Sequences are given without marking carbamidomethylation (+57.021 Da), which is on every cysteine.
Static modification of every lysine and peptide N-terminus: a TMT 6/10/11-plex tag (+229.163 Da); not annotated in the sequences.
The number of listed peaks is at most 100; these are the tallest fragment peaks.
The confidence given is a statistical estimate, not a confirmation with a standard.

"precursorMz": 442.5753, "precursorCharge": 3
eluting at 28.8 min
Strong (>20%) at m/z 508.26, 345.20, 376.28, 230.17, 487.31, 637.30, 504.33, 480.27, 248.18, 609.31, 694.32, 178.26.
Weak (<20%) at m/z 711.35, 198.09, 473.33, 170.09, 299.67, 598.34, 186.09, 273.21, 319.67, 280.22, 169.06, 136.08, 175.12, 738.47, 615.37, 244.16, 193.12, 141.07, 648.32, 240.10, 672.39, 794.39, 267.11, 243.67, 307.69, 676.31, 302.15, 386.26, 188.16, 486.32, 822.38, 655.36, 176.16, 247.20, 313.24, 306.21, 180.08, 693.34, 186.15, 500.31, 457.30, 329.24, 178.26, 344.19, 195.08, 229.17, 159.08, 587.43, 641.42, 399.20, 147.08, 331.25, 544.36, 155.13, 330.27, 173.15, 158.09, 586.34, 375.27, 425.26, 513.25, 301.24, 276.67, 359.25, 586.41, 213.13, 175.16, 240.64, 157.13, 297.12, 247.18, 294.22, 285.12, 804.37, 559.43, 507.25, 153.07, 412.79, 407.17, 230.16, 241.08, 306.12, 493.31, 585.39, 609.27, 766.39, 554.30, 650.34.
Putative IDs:
- DYEGQQK (confident)
PTMs: only the fixed ones
Order taken from the database: none
Interpreted peaks: 508.26 b2, 345.20 b1, 376.28 y1, 230.17 whole tag, 487.31 y2-NH3, 637.30 b3, 504.33 y2, 480.27 a2, 609.31 a3, 694.32 b4, 186.09 GQ internal, 136.08 immonium Y, 615.37 y3-NH3, 244.16 y2-NH3++, 672.39 y4-NH3, 794.39 a5, 676.31 b4-H2O, 486.32 y2-H2O, 822.38 b5, 158.09 GQ-CO internal, 359.25 y1-NH3, 804.37 b5-H2O

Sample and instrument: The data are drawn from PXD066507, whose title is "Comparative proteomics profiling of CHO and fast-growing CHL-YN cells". Organism of origin: Cricetulus griseus. Experimental condition: tmt channels: CHO-K1-IgG cells, CHL-YN-IgG cells, lung tissue (triplicates); fraction: 23. Protease for the digest: trypsin. Instrument: Orbitrap Fusion Lumos (fragmentation by HCD).